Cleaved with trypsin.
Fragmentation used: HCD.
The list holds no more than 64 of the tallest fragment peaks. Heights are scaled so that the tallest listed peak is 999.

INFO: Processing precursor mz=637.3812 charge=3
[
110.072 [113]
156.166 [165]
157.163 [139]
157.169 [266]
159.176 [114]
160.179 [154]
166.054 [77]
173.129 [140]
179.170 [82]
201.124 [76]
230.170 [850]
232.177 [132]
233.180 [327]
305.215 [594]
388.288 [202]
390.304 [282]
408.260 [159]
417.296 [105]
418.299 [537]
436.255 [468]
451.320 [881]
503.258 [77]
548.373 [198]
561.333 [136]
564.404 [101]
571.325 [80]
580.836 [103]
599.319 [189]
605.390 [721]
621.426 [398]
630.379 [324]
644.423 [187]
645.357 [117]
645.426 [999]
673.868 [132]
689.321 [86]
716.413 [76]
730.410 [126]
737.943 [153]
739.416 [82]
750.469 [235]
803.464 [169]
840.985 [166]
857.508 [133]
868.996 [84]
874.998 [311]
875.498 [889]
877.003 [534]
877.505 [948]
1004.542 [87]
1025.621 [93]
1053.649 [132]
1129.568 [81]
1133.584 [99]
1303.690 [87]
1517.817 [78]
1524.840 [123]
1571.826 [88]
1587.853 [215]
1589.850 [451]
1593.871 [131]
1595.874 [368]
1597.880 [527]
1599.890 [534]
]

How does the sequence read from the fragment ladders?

The precursor at m/z 637.3812 with charge 3+ has a neutral mass of 1909.122 Da.

Take water plus a proton (19.018) as the start and read the y series from the C-terminus:
y1 451.320: +432.302 = K(+304.21)
y2 564.404: +113.084 = L/I
y3 621.426: +57.022 = G
y4 750.469: +129.043 = E
Step from the last y ion to MH+: 1159.66 = a stretch that the mass alone does not identify

b ions read from the N-terminal end; the starting point is a proton (1.007):
b1 436.255: +435.248 = M with the terminal +304.21
b2 599.319: +163.064 = Y

Joining the ladders at b 599.319 and y 750.469: 561.35 = a gap that fits E + K(+304.21) (order open)

Sequence with mass gaps: [TMTpro]-MY(561.35 Da)EGLK[TMTpro]. Read L as L or I.

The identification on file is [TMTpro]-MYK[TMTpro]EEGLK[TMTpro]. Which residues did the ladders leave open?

561.35 = K[TMTpro]E (calculated 561.345)
Its calculated mass is 1909.116 Da, and the precursor gives 1909.122.

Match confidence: 0.99
Fragment ions:
- y1, 451.320
- y2, 564.404
- y3, 621.426
- y4, 750.469
- y7^2+, 737.943
- b1, 436.255
- b2, 599.319
- b4^2+, 580.836
- b5^2+, 645.357
- b6^2+, 673.868
- b7^2+, 730.410
- a1, 408.260
- a2, 571.325
- tag ion, 305.215